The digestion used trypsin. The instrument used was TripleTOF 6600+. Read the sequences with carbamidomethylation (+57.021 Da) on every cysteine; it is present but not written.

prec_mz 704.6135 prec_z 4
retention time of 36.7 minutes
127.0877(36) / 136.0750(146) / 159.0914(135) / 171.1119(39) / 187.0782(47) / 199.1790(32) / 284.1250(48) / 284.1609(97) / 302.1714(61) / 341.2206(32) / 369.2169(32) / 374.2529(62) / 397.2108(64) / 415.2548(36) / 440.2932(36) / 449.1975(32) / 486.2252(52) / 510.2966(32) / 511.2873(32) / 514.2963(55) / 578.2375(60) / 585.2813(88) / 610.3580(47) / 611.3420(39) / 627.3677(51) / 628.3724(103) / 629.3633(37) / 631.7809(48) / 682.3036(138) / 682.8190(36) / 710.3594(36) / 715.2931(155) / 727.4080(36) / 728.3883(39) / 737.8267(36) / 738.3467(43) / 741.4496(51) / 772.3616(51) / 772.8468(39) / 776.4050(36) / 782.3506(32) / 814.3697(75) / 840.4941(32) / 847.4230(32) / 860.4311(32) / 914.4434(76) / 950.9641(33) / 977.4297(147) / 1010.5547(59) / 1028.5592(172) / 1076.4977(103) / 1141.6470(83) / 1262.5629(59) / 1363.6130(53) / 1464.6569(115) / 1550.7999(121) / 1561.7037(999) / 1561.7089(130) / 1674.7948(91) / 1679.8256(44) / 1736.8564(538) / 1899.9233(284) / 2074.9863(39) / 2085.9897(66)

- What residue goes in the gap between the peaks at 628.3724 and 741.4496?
  The spacing comes out at 113.0772. That corresponds to leucine or isoleucine (L/I), residue mass 113.0841.

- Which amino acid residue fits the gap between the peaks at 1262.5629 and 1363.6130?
  Taking the difference yields 101.0501, in agreement with threonine (T), residue mass 101.0477.

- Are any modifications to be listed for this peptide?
  No modification to report.

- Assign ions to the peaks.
  y3 +NCR at 449.20, y4 +E at 578.24, y5 +H at 715.29, y6 +V at 814.37, y7 +Y at 977.43, y8 +V at 1076.50, y10 +GE at 1262.56, y10^2+ at 631.78, y11 +T at 1363.61, y11^2+ at 682.30, y12 +T at 1464.66, y13 +P at 1561.71, y14 +L at 1674.79, y18 at 2074.99, b3 +STL at 302.17, b4 +I at 415.25, b6 +NV at 628.37, b7 +L at 741.45, b10 +TGE at 1028.56, b11 +L at 1141.65, y13-H2O^2+ at 772.36, y13-NH3^2+ at 772.85, y16-NH3 at 1899.92, b3-H2O at 284.16, b5-H2O at 511.29, b6-H2O at 610.36, b6-NH3 at 611.34, b10-H2O at 1010.55, int(LIN) at 341.22, Imm-Y at 136.08

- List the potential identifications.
  1. STLINVLTGELLPTTGEVYVHENCR (0.99)

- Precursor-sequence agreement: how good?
  Calculated m/z: 704.6128; error: +1.0 ppm.

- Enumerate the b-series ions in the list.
  b3, b4, b6, b7, b10 and b11.

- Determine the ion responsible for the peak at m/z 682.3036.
  The peak at m/z 682.3036 is the ion y11^2+, which here means the last 11 residues (TGEVYVHENCR), charge 2+.